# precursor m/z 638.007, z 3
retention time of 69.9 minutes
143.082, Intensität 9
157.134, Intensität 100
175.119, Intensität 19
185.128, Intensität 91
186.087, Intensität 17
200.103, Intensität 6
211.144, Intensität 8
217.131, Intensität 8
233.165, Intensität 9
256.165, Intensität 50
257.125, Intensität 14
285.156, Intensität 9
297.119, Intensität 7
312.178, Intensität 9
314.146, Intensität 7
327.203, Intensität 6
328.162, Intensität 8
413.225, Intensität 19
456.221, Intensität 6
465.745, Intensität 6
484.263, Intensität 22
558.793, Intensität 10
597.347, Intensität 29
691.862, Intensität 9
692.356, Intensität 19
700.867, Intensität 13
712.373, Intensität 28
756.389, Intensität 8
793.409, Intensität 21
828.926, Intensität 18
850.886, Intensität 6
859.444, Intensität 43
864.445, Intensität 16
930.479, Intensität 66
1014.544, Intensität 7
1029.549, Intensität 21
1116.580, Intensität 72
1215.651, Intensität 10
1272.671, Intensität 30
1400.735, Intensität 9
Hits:
* ALAAGQQGVSVAFDLATHR (0.99)
Mods: none
Molecular formula: C83H134N26O26
Explained intensity: 94%
Bonds covered: 16 of 18
Taxon: Paracoccus denitrificans
Measured neutral mass: 1910.999 Da
Order not fixed by the main ion series: A1-L2, G5-Q6
Matched peaks:
- a2, 157.134
- b2, 185.128
- y10, 1116.580
- y8, 930.479
- b3, 256.165
- y7, 859.444
- y12, 1272.671
- y5, 597.347
- y6, 712.373
- y4, 484.263
- y15^2, 793.409
- y9, 1029.549
- y3, 413.225
- y13-NH3^2, 692.356
- y1, 175.119
- y16^2, 828.926
- internal-GQ, 186.087
- y17^2, 864.445
- internal-QQ, 257.125
- y13^2, 700.867
- y10^2, 558.793
- y11, 1215.651
- y2, 312.178
- y13, 1400.735
- internal-AA, 143.082
- y13-H2O^2, 691.862
- internal-QGV, 285.156
- internal-AAGQ, 328.162
- y14-NH3^2, 756.389
- internal-GQQ, 314.146
- y8^2, 465.745
- b4, 327.203
- internal-AAG, 200.103

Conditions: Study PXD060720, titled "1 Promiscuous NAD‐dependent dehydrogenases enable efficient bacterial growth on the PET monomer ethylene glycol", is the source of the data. The specimen is from Paracoccus denitrificans SD1. Cell pellets lysed in detergent with heat and sonication, reduced (TCEP), alkylated (iodoacetamide), SP3 cleanup and tryptic digest, C18 desalting; nanoLC C18 reversed-phase, Orbitrap, data-independent acquisition. Experimental condition: material: cells. The sample was digested using trypsin. MS2 spectra: HCD, acquired on Orbitrap Exploris 480.